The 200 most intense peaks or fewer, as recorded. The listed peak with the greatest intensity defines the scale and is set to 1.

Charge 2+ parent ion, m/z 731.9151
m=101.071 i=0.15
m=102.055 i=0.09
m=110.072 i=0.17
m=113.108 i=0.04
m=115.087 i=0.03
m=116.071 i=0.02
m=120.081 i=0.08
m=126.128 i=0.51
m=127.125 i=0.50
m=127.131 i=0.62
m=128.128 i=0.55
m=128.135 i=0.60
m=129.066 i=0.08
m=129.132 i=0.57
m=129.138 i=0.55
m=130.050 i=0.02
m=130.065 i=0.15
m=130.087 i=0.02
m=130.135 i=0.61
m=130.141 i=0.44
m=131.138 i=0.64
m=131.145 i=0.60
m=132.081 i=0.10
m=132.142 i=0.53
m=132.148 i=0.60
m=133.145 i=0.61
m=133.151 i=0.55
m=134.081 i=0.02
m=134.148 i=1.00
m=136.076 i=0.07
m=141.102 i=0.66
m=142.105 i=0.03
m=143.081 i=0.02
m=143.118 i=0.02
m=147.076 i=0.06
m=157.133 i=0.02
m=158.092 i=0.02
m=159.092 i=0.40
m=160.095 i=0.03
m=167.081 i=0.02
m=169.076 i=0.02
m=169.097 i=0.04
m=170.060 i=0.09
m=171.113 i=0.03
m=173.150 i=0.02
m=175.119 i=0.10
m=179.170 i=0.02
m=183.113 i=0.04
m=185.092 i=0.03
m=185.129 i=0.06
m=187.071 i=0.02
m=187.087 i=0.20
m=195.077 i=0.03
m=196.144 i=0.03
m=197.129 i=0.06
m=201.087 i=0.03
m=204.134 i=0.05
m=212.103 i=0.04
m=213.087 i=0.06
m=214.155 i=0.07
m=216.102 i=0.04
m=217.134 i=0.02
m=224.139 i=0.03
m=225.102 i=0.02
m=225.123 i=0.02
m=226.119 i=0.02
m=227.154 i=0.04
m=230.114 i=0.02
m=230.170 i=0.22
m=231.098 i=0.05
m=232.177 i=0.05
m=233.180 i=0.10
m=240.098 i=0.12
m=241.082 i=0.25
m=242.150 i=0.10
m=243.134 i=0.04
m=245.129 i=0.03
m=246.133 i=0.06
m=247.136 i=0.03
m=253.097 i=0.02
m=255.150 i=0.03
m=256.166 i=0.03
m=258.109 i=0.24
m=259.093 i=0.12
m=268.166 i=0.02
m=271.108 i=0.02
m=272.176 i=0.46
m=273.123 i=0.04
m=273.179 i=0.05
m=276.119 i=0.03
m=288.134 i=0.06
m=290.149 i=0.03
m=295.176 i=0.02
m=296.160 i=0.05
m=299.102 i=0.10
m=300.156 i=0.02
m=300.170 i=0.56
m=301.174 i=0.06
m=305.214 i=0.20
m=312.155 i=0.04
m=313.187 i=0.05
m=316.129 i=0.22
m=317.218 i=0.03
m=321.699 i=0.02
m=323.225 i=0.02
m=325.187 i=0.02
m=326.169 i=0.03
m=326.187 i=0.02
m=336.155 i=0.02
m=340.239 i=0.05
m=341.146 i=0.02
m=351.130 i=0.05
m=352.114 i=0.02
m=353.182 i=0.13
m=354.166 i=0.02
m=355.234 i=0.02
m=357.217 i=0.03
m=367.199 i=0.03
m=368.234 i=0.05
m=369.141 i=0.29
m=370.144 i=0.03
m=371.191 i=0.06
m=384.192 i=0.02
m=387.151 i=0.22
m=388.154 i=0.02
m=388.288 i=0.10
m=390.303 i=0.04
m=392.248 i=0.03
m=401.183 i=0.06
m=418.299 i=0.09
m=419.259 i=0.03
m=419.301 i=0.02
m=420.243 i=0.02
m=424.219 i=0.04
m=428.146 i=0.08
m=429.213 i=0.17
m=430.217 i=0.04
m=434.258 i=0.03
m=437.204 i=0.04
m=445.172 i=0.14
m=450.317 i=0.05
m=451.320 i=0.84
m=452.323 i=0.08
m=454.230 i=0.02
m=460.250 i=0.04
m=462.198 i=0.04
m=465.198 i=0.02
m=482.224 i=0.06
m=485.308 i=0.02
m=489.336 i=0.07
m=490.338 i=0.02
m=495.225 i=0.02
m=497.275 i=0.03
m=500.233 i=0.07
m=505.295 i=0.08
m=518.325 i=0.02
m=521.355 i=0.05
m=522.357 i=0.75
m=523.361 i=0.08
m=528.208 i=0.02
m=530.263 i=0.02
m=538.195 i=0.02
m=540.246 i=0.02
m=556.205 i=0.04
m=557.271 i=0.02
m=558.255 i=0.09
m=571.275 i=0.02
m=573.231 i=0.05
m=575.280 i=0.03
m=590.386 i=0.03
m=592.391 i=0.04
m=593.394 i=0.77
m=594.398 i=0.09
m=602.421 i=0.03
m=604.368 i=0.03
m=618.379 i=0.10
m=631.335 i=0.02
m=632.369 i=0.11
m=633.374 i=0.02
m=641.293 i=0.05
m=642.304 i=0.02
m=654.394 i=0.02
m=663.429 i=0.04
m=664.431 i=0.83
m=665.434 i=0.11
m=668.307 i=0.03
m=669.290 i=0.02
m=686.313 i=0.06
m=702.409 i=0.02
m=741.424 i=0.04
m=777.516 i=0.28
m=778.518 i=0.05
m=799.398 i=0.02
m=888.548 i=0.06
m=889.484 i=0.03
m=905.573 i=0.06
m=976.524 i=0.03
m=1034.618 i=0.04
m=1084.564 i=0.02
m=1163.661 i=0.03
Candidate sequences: {"LWEEQLAAAK[TMTpro]": 0.99}
Modified residues: a TMTpro tag on K10 | Elemental formula: C61[13C]7H108N14[15N]2O19 | Theoretical neutral mass: 1461.8152 Da | Intensity explained: 75% | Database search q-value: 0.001 | From protein: Glucosidase 2 subunit beta (PRKCSH, P14314) | Protein positions: 197-206 | Taxon: Homo sapiens | Stretches of unproven order: L1-W2
Peaks accounted for:
- 101.07: imm. Q
- 102.06: imm. E
- 115.09: AA-CO internal
- 126.13: reporter ion
- 127.13: reporter ion
- 127.13: reporter ion
- 128.13: reporter ion
- 128.14: reporter ion
- 129.13: reporter ion
- 129.14: reporter ion
- 130.14: reporter ion
- 130.14: reporter ion
- 131.14: reporter ion
- 131.15: reporter ion
- 132.14: reporter ion
- 132.15: reporter ion
- 133.15: reporter ion
- 133.15: reporter ion
- 134.15: reporter ion
- 143.08: AA internal
- 157.13: LA-CO internal
- 159.09: imm. W
- 160.10: imm. W 13C
- 185.13: LA internal
- 214.16: QL-CO internal
- 230.11: EQ-CO internal
- 231.10: EE-CO internal
- 240.10: EQ-H2O internal
- 241.08: EE-H2O internal
- 242.15: QL internal
- 256.17: LAA internal
- 258.11: EQ internal
- 259.09: EE internal
- 272.18: a(2)
- 273.18: a(2) 13C
- 288.13: WE-CO internal
- 300.17: b(2)
- 301.17: b(2) 13C
- 305.21: intact tag
- 313.19: QLA internal
- 316.13: WE internal
- 353.18: EQL-H2O internal
- 369.14: EEQ-H2O internal
- 370.14: EEQ-H2O internal 13C
- 371.19: EQL internal
- 387.15: EEQ internal
- 388.15: EEQ internal 13C
- 429.21: b(3)
- 430.22: b(3) 13C
- 445.17: WEE internal
- 451.32: y(1)
- 452.32: y(1) 13C
- 500.23: EEQL internal
- 522.36: y(2)
- 523.36: y(2) 13C
- 530.26: a(4)
- 540.25: b(4)-H2O
- 558.26: b(4)
- 573.23: WEEQ internal
- 593.39: y(3)
- 594.40: y(3) 13C
- 664.43: y(4)
- 665.43: y(4) 13C
- 668.31: b(5)-H2O
- 669.29: b(5)-NH3
- 686.31: b(5)
- 777.52: y(5)
- 778.52: y(5) 13C
- 799.40: b(6)
- 888.55: y(6)-NH3
- 905.57: y(6)
- 1034.62: y(7)
- 1163.66: y(8)

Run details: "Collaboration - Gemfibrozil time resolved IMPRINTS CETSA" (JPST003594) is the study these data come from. Sample: Homo sapiens. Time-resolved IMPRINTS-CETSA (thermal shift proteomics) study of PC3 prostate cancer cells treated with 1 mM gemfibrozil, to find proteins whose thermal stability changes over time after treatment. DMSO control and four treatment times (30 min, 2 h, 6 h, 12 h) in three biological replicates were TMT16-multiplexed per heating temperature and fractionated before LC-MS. The peptides result from digestion with trypsin. MS2 spectra: HCD, acquired on Q Exactive.